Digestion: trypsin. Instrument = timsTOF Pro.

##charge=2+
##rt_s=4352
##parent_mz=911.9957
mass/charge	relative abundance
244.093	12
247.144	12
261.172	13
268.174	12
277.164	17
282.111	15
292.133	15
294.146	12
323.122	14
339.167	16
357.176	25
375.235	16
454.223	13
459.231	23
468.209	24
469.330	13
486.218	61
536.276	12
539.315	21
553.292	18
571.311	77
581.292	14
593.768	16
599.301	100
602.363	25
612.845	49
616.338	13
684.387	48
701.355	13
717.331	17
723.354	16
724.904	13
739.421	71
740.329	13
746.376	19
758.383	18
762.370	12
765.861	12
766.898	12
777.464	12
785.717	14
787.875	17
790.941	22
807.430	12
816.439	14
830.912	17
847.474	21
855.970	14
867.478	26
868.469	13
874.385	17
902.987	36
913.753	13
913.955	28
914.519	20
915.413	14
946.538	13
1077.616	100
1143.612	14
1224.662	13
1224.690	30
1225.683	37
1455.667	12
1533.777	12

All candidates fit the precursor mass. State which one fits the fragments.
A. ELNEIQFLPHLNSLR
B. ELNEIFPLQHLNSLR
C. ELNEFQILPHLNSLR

(B)
A count of matched b and y ions gives 10 for A, 14 for B and 7 for C.

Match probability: 99%
Fragment annotation: 244.09 = internal-NE, 339.17 = b3-18, 357.18 = b3, 375.24 = y3, 468.21 = b4-18, 486.22 = b4, 539.32 = y9^2+, 571.31 = a5, 581.29 = b5-18, 599.30 = b5, 602.36 = y5, 612.85 = y10^2+, 724.90 = y12-18^2+, 739.42 = y6, 746.38 = b6, 790.94 = y13^2+, 816.44 = b14-17^2+, 847.47 = y14^2+, 867.48 = y7, 902.99 = precursor-18^2+, 1077.62 = y9, 1224.69 = y10, 1225.68 = y10 isotope